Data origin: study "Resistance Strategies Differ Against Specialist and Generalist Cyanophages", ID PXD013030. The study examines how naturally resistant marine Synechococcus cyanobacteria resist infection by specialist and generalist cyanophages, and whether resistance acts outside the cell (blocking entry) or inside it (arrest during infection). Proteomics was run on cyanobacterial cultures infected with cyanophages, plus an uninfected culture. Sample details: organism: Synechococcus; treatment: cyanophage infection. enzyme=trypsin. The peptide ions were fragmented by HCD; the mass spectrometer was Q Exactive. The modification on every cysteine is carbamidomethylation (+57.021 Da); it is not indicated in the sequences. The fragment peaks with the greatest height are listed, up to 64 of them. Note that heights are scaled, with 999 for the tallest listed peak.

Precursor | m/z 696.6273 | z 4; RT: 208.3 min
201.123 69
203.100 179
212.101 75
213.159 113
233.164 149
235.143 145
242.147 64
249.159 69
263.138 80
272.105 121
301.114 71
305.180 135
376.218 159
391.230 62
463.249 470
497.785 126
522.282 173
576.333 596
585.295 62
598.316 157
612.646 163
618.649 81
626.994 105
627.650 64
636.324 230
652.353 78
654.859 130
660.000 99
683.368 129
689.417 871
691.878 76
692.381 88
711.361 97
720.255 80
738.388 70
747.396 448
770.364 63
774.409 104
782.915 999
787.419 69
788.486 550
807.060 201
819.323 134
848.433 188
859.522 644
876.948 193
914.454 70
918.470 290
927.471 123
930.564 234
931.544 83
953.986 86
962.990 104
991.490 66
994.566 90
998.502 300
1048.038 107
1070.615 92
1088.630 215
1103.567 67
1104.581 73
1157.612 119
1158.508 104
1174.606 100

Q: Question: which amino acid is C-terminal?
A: It is lysine (K).

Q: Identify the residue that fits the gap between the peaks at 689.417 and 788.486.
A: Measured gap 99.069 versus residue mass 99.068: a match to valine (V).

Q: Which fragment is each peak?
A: [(305.180, "y3"), (376.218, "y4"), (463.249, "y5"), (576.333, "y6"), (689.417, "y7"), (788.486, "y8"), (859.522, "y9"), (930.564, "y10"), (1088.630, "y12"), (738.388, "y16++"), (263.138, "b2"), (391.230, "b3"), (598.316, "b10++"), (654.859, "b11++"), (683.368, "b12++"), (747.396, "b13++"), (782.915, "b14++"), (522.282, "b14+++"), (848.433, "b15++"), (876.948, "b16++"), (927.471, "b17++"), (618.649, "b17+++"), (962.990, "b18++"), (998.502, "b19++"), (1048.038, "b20++"), (1104.581, "b21++"), (774.409, "b22+++"), (1070.615, "y12-H2O"), (918.470, "b17-H2O++"), (953.986, "b18-H2O++"), (235.143, "a2"), (201.123, "LS internal"), (213.159, "VI internal"), (242.147, "AAV internal")]

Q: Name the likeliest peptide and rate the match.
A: YVKPPVHTICIGQAMGTAAVILSAGTK (99%)

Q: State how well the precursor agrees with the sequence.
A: m/z calculated: 696.6291. Resulting error: -2.6 ppm.

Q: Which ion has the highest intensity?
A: m/z 782.915: b14++, the first 14 residues (YVKPPVHTICIGQA), charge 2+.

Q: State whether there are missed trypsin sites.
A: Missed cleavages: none.

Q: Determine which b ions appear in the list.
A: b2, b3, b10, b11, b12, b13, b14, b15, b16, b17, b18, b19, b20, b21 and b22.